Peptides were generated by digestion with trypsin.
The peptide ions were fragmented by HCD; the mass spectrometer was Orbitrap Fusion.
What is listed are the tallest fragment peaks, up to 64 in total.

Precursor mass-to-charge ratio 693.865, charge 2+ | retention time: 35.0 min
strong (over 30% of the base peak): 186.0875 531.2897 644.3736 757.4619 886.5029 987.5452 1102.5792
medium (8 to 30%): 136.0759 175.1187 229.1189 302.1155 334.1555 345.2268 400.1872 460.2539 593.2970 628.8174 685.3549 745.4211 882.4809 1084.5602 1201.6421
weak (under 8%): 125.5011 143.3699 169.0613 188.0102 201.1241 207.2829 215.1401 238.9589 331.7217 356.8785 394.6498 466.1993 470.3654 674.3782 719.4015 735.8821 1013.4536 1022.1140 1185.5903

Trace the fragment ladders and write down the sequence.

Precursor neutral mass is 1385.715 Da (m/z 693.865, charge state 2+).

Stepping through the y ions from the C-terminus, beginning from water plus a proton (19.018):
y1 175.1187: +156.1009 = R
y3 345.2268: +170.1081 = a gap that could be A + V, or G + L/I
y4 460.2539: +115.0271 = D
y5 531.2897: +71.0358 = A
y6 644.3736: +113.0839 = L/I
y7 757.4619: +113.0883 = L/I
y8 886.5029: +129.0410 = E
y9 987.5452: +101.0423 = T
y10 1102.5792: +115.0340 = D
y11 1201.6421: +99.0629 = V
What remains between the final y ion and the whole peptide (MH+)? 185.08 = a gap that could be A + N, or G + Q

b series, read from the N-terminus, starting from a proton (1.007):
b2 186.0875: +185.0802 = a gap that could be A + N, or G + Q
b4 400.1872: +214.0997 = a gap that could be D + V

Together the steps give (185.0802 Da)VDTELLAD(170.1081 Da)R, with each open stretch written as its mass. Read L as L or I.

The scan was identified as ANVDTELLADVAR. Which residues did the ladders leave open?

The gap of 185.0802 is AN, calculated 185.080.
The gap of 170.1081 is VA, calculated 170.106.
Total: 1385.715 Da calculated, 1385.715 Da from the precursor.

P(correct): 0.99
Interpreted peaks:
169.06 → b2-NH3+
175.12 → y1+
186.09 → b2+
345.23 → y3+
400.19 → b4+
460.25 → y4+
531.29 → y5+
644.37 → y6+
685.35 → precursor-NH3++
757.46 → y7+
886.50 → y8+
987.55 → y9+
1084.56 → y10-H2O+
1102.58 → y10+
1201.64 → y11+